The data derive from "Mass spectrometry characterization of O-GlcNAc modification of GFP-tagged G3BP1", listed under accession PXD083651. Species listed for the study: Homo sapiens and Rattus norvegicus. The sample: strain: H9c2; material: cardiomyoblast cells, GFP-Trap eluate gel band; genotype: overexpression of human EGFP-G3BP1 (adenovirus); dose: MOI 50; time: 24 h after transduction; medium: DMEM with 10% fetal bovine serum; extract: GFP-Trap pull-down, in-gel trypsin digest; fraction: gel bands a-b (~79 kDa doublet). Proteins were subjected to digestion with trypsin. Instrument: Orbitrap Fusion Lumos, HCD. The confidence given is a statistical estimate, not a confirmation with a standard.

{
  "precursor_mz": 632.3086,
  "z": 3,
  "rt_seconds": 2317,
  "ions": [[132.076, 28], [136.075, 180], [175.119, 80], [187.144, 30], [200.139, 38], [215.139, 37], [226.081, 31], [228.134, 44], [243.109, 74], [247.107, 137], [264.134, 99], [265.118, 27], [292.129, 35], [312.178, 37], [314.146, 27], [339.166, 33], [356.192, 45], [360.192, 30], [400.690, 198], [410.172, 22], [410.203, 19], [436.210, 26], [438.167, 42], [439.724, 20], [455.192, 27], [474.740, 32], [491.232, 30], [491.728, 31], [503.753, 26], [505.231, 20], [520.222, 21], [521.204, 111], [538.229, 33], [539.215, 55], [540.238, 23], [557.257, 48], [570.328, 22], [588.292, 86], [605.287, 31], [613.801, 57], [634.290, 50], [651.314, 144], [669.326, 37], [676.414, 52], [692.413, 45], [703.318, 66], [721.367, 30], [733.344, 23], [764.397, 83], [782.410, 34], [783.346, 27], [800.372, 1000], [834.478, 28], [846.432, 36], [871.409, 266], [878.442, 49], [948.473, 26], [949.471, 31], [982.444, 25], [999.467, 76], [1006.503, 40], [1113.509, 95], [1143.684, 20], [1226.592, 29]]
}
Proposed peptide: QYYTLLNQAPDM(+31.99)LHR
Conf.: probable
Runners-up: -
Chemical formula: C83H127N23O26S
Calculated mass: 1893.9043 Da
Precursor error: -0.2 ppm
Matched intensity: 82%
Neutral mass: 1893.904 Da
Ion assignments: 136.075 -> Y immonium; 175.119 -> y1; 187.144 -> int(TL-CO); 200.139 -> int(LN-CO); 215.139 -> int(TL); 228.134 -> int(LN); 243.109 -> int(NQ); 247.107 -> int(YT-H2O); 264.134 -> a2; 265.118 -> int(YT); 292.129 -> b2; 312.178 -> y2; 314.146 -> int(NQA); 356.192 -> int(LNQ); 400.690 -> y6^2+; 436.210 -> y7^2+; 438.167 -> b3-NH3; 455.192 -> b3; 491.232 -> y8-H2O^2+; 491.728 -> y8-NH3^2+; 538.229 -> b4-H2O; 539.215 -> b4-NH3; 557.257 -> y9^2+; 588.292 -> y4; 605.287 -> y10-NH3^2+; 613.801 -> y10^2+; 651.314 -> b5-H2O; 669.326 -> b5; 703.318 -> y5; 764.397 -> b6-H2O; 782.410 -> b6; 783.346 -> y6-NH3; 800.372 -> y6; 871.409 -> y7; 878.442 -> b7-H2O; 982.444 -> y8-NH3; 999.467 -> y8; 1006.503 -> b8-H2O; 1113.509 -> y9; 1226.592 -> y10